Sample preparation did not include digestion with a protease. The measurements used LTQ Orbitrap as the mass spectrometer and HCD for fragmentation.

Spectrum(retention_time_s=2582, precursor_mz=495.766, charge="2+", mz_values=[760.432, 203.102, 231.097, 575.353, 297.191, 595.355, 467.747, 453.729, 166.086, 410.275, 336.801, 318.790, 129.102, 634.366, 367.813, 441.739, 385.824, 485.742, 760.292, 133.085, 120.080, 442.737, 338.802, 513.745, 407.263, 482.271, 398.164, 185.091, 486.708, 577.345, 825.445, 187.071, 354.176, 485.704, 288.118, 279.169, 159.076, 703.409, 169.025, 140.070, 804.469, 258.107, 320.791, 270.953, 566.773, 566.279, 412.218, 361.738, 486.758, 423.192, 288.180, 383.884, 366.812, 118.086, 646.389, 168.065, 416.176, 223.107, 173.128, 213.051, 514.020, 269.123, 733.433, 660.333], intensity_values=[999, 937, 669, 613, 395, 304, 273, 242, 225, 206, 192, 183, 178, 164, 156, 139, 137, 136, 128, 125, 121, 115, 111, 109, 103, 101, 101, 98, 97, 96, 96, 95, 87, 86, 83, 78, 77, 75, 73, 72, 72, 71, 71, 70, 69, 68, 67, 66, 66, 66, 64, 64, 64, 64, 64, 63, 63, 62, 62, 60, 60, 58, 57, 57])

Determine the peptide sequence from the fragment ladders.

The 2+ precursor at m/z 495.766 corresponds to a neutral mass of 989.517 Da.

y-ion ladder, read starting at the C-terminus, from H2O plus a proton (19.018):
y1 166.086: +147.068 = F
y2 279.169: +113.083 = L/I
y3 407.263: +128.094 = K
y5 575.353: +168.090 = a gap consistent with A + P
y6 646.389: +71.036 = A
y7 703.409: +57.020 = G
y8 760.432: +57.023 = G
Step from the final y ion to the whole peptide (MH+): 230.09 = a gap consistent with E + T, or M + V

b ions read from the N-terminal end; the starting point is a proton (1.007):
b2 231.097: +230.090 = a gap consistent with E + T, or M + V
b3 288.118: +57.021 = G
b? 416.176: +128.058 = a gap consistent with Q, or A + G
b? 825.445: +409.269 = a gap (residues unknown)
From the final b ion to the full peptide (MH+, water subtracted): 147.07 = F

These steps get as far as (230.090 Da)GGA(168.090 Da)KLF, leaving the gaps open. I and L are not distinguished.

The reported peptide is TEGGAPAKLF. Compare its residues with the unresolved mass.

TE accounts for the 230.090 gap (calc. 230.090).
PA accounts for the 168.090 gap (calc. 168.090).
Whole peptide: calculated 989.518 Da, measured 989.517.

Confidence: high, 99%
Interpreted peaks: 166.086 y1; 279.169 y2; 407.263 y3; 575.353 y5; 288.180 y5²⁺; 646.389 y6; 703.409 y7; 760.432 y8; 231.097 b2; 288.118 b3; 416.176 b5; 825.445 b9; 398.164 b5-H2O; 203.102 a2; 486.758 precursor-H2O²⁺; 297.191 int(PAK); 410.275 int(PAKL); 120.080 immonium F
Looks chimeric with: GEAVVNRVF (2+, m/z 495.77): 187.071 b2; 258.107 b3; 634.366 y5; 733.433 y6; 804.469 y7